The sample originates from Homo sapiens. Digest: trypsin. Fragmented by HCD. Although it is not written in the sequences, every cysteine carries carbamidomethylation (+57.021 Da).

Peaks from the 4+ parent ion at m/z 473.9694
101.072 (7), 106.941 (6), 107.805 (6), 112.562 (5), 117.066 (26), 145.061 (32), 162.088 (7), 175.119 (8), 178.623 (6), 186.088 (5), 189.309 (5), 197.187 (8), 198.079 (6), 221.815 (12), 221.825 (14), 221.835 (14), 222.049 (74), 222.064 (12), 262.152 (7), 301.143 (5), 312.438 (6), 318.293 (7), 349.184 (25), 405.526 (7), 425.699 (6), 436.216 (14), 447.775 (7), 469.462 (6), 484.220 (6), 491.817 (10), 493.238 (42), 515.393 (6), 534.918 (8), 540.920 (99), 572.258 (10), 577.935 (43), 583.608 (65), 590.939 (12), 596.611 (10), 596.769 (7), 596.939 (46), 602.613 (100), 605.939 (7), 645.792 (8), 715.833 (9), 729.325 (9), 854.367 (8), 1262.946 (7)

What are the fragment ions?
y1 at 175.119 | y2 at 262.152 | y3 at 349.184 | y4 at 436.216 | y5 at 493.238 | y13²⁺ at 645.792 | y16³⁺ at 540.920 | y17³⁺ at 583.608 | y18³⁺ at 602.613 | b2 at 145.061 | b15²⁺ at 729.325 | a2 at 117.066 | parent-H2O⁴⁺ at 469.462 | int. GQ at 186.088 | imm. Q at 101.072

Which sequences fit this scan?
SGQSSRGERHGSSSGSSSR [99%]